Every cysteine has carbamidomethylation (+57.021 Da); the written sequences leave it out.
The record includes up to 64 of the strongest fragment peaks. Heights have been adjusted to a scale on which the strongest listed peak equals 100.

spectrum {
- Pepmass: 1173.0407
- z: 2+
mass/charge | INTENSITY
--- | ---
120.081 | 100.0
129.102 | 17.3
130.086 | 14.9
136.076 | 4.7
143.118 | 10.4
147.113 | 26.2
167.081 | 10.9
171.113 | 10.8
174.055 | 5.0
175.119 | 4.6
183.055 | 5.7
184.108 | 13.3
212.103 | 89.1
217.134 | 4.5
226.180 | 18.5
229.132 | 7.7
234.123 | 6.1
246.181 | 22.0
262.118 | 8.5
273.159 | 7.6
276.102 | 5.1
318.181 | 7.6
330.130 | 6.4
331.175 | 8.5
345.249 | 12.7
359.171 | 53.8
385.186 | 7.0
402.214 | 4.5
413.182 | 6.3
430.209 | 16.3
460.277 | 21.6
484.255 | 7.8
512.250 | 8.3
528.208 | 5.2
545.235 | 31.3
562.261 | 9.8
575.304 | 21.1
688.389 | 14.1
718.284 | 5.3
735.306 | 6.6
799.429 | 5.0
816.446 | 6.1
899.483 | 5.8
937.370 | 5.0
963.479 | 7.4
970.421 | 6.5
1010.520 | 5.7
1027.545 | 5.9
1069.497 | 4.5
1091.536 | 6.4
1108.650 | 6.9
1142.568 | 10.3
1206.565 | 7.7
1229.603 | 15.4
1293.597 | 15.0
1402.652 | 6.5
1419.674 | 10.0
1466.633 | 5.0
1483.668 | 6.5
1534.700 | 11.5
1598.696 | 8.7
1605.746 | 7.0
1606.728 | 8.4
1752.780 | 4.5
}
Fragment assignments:
120.081 imm F
212.103 internal PN
359.171 internal FPN
545.235 internal PNFAD
147.113 y1+
246.181 y2+
460.277 y4+
575.304 y5+
129.102 y1-H2O+
430.209 internal PNFA
1229.603 y11-CH4SO+
1293.597 y11+
130.086 y1-NH3+
688.389 y6+
184.108 internal PN-CO
345.249 y3+
1534.700 y13-CH4SO+
171.113 b2+
143.118 a2+
1142.568 y10-CH4SO+
1419.674 y12-CH4SO+
1598.696 y13+
262.118 internal NF
512.250 b5-NH3+
1206.565 y10+
318.181 b3+
963.479 y8+
1605.746 y14-CH4SO+
735.306 internal PNFADW(kyn)
1483.668 y12+
330.130 internal DDV
1091.536 y9+
234.123 internal NF-CO
816.446 y7+
1027.545 y9-CH4SO+
899.483 y8-CH4SO+
276.102 internal QM(ox)
1752.780 b15-H2O+
Suggested sequence: GLFPNFADW(kyn)SDQM(ox)QLDDVVK
ID confidence: very likely
PTMs: oxidation to kynurenine on W9 and oxidation on M13
Monoisotopic mass: 2344.0682 Da
Precursor mass error: -0.6 ppm
Explained intensity: 79%
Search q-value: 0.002
Precursor neutral mass: 2344.067 Da
Stretches of unproven order: G1-L2, P4-A7

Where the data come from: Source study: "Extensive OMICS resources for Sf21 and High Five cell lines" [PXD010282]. The study's record names Spodoptera frugiperda and Trichoplusia ni. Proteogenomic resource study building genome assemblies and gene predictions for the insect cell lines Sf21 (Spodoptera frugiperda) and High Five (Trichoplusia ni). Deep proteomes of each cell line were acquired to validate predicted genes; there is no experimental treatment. Conditions of this sample: strain: Sf21; material: cells; extract: tryptic peptides, high pH reversed-phase prefractionated; method: MaxQuant Andromeda peak list, HCD FTMS. The protein sample was treated with trypsin for digestion. The software merged each recognised isotope cluster into one peak at charge 1.